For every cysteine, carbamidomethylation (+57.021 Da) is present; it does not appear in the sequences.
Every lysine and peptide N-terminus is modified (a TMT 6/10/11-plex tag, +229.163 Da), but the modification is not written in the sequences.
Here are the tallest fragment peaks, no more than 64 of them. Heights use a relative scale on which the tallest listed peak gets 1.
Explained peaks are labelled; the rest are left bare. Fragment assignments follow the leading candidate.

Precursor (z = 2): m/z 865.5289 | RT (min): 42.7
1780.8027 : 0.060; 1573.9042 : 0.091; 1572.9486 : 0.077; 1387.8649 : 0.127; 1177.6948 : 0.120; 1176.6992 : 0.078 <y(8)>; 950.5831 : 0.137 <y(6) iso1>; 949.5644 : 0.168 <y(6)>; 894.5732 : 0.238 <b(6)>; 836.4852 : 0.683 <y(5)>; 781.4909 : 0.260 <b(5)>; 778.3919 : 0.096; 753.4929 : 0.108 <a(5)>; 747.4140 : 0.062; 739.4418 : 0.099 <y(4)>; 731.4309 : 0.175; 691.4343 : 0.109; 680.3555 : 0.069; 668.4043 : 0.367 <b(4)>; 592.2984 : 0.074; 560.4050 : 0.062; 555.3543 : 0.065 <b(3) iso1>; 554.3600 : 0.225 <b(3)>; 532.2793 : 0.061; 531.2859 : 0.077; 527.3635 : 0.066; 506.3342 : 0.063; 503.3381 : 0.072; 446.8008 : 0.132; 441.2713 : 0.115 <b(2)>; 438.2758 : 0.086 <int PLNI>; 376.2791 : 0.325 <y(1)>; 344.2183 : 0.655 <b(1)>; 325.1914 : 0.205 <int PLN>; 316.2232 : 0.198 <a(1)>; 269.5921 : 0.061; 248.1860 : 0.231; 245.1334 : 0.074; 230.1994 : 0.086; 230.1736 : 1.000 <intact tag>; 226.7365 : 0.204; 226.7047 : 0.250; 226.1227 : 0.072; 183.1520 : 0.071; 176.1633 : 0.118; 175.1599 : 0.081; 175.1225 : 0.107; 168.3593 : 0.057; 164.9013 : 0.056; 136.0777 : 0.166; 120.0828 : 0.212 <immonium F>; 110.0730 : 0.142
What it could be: {"NPLNILPSFEK": "99%"}
Modifications: only the fixed ones | Error: +14.6 ppm | Matched intensity: 61% | Backbone bonds with an ion: 8 of 10 | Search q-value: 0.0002 | Order not fixed by the main ion series: S8-E10

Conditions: The specimen is from Arabidopsis thaliana. The sample: material: whole seedlings. The protease here was trypsin. Spectra from Q Exactive, fragmentation method HCD.